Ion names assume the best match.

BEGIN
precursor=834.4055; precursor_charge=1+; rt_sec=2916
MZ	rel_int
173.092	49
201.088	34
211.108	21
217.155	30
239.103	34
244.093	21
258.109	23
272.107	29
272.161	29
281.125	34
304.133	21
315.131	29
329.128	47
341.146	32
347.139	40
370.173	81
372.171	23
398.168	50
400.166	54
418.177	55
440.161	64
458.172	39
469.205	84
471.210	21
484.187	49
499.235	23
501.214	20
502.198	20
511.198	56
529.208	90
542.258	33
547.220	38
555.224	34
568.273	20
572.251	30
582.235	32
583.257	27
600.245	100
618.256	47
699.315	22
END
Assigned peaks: a2 = 173.092; b2 = 201.088; y2 = 217.155; internal EGG = 244.093; b3 = 258.109; internal TAV = 272.161; internal MTA = 304.133; b4 = 315.131; internal GGMT = 347.139; b6-H2O = 529.208; b6 = 547.220; b7-H2O = 600.245; b7 = 618.256; b8-H2O = 699.315
Top candidate: AEGGMTAVV - high
Chemical formula: C34H59N9O13S; Error: +3.5 ppm; Backbone bonds with an ion: 5 of 8; Species: Homo sapiens; Neutral mass: 833.398 Da; Stretches of unproven order: A1-E2, M5-T6

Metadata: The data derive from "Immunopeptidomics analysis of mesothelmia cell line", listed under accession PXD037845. The material is from Homo sapiens. No protease step here; the peptides were measured undigested. The instrument used was Orbitrap Fusion.